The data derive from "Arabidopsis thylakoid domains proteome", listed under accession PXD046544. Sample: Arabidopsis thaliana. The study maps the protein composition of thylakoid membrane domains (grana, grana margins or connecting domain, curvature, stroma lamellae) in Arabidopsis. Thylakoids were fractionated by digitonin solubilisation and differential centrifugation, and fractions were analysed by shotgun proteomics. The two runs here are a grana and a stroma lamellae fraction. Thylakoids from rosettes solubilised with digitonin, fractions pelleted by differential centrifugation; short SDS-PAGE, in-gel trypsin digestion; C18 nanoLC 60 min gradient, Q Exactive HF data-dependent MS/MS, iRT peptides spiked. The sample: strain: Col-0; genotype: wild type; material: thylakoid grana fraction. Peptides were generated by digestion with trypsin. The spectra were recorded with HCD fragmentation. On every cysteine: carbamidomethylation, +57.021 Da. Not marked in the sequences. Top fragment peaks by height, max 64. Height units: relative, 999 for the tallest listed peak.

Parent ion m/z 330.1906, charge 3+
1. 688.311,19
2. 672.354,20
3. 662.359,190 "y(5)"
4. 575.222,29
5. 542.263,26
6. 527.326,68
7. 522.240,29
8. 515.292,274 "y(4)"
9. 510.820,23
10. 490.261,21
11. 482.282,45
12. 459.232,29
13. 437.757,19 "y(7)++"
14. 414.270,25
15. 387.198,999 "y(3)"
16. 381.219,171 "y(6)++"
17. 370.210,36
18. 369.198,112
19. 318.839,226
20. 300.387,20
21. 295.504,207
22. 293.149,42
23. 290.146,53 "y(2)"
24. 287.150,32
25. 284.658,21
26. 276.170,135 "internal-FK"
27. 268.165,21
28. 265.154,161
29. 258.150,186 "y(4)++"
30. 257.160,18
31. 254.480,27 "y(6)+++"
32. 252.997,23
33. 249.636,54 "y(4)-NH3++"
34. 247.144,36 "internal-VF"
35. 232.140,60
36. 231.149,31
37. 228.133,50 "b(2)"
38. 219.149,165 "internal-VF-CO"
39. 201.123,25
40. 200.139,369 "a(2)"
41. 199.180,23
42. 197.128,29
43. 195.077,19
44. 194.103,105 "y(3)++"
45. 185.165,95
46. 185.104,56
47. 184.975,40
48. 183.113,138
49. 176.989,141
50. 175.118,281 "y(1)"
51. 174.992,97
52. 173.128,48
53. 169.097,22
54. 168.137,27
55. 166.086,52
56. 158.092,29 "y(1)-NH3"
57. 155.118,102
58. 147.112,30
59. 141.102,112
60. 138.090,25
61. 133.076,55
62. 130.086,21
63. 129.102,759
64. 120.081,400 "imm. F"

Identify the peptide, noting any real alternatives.
NLVFKPDR
Reliability: almost certain